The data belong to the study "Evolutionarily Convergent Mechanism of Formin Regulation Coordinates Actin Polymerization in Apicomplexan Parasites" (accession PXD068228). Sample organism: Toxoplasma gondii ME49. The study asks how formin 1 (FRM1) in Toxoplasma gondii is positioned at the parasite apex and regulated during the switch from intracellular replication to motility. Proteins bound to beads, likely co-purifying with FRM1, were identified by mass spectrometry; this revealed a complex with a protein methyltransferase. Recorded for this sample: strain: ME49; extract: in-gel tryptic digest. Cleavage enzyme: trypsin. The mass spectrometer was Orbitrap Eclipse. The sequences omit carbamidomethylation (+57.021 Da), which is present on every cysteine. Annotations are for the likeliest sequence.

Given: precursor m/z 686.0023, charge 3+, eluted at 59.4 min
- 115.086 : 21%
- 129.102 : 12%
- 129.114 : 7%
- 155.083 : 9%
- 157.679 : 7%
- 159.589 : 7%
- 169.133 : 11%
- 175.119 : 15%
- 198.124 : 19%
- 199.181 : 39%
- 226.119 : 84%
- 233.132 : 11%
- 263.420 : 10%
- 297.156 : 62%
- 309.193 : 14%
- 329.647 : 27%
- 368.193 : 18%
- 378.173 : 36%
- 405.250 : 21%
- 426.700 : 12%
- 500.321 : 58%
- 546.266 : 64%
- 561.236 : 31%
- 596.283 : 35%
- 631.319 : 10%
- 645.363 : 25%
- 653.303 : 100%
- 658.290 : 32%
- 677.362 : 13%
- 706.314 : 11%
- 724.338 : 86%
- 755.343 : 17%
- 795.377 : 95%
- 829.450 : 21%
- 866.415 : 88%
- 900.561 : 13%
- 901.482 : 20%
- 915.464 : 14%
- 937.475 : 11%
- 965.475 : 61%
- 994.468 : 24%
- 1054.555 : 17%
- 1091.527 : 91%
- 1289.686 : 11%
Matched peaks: 175.12 [y1] | 596.28 [y6] | 653.30 [y7] | 724.34 [y8] | 795.38 [y9] | 866.42 [y10] | 994.47 [y11] | 1091.53 [y12] | 546.27 [y12^2] | 561.24 [b5] | 658.29 [b6] | 755.34 [b7] | 965.48 [b9] | 901.48 [b9-CH4SO] | 233.13 [a2] | 155.08 [int. GP] | 198.12 [int. PQ-CO] | 226.12 [int. PQ] | 297.16 [int. PQA] | 368.19 [int. PQAA] | 405.25 [int. PPPL] | 129.11 [immonium R]
Possible peptides:
#1 M(+15.99)LQDGPPPLPQAAAGGGSGYR (prob. 0.99)
Calculated mass: 2054.9844 Da
Precursor error: +0.3 ppm
Share of listed intensity explained: 71%
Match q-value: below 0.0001
Species: Toxoplasma gondii
Measured neutral mass: 2054.985 Da
Residues whose order the peaks leave open: M1-G5, P8-L9, G16-Y20